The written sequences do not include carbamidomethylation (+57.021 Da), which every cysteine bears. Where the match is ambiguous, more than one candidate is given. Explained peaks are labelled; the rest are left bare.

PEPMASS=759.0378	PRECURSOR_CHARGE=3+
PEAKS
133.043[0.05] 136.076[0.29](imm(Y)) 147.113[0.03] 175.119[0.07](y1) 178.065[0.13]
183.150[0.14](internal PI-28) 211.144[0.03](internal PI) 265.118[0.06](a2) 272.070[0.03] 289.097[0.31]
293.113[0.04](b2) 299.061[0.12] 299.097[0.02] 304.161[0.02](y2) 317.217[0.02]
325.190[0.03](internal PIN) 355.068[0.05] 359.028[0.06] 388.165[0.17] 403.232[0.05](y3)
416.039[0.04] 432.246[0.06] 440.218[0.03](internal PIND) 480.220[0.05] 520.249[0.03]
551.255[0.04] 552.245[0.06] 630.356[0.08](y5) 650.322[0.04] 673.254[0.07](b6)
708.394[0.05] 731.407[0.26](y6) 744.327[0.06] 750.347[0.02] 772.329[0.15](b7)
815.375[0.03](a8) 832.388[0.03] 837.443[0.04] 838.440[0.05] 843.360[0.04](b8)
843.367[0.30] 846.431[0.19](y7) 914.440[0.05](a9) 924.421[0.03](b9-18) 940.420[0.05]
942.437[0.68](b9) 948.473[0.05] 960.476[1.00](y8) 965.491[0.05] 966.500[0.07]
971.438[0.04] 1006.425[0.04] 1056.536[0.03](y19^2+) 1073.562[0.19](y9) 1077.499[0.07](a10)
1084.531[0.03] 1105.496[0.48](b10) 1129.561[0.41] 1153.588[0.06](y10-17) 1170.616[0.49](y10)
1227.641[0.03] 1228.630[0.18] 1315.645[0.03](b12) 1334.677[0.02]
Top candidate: YEAGDHVAVYPINDTNLVER (99%)
Modifications: none | Precursor error: -0.0 ppm | Cleavages seen: 15 of 19 | Species: Trichoplusia ni

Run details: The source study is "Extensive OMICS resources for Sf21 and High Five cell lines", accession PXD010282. Species listed for the study: Spodoptera frugiperda and Trichoplusia ni. Proteins were digested with trypsin. Fragment peaks have been charge-reduced to 1+ wherever their charge could be determined.